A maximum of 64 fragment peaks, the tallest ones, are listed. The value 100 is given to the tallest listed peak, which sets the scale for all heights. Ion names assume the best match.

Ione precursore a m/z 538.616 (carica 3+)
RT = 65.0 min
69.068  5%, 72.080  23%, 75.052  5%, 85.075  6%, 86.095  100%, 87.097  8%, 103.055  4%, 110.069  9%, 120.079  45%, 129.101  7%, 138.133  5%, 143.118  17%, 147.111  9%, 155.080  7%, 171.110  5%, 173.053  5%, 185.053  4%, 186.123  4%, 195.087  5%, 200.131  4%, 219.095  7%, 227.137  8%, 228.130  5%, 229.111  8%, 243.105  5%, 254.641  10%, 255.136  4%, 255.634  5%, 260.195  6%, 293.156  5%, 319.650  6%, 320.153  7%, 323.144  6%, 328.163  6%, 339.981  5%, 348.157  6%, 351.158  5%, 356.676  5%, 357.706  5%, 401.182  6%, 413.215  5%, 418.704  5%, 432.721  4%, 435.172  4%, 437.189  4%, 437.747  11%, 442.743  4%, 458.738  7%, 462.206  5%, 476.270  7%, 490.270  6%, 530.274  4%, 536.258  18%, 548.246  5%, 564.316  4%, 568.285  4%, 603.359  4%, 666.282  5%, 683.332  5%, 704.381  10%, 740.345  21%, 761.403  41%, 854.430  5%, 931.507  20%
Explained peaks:
y1	147.111
y2	260.195
y4	476.270
y6	704.381
y7	761.403
y8++	437.747
y9	931.507
b2	195.087
b3	323.144
b4	437.189
b4++	219.095
b5	536.258
b6	683.332
b7	740.345
y1-H2O	129.101
b8-NH3++	418.704
int(GI-CO)	143.118
int(GI)	171.110
int(GD)	173.053
immonium V	72.080
immonium L/I	86.095
immonium H	110.069
immonium F	120.079
immonium L/I isotope	87.097
Top hit: GHQNVFGIGDITDIK
ID confidence: 99%
Modifications: none | Theoretical neutral mass: 1612.8209 Da | Intensity explained: 65% | Neutral mass: 1612.826 Da

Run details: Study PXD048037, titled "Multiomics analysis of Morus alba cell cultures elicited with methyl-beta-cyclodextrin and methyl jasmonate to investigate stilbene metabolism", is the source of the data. The sample under study is from Morus alba. Conditions of this sample: material: suspension culture cells; extract: total protein, phenol extraction, tryptic digest. Digestion enzyme: trypsin. Instrument used: 6550 iFunnel Q-TOF LC/MS. Fragmentation used: CID.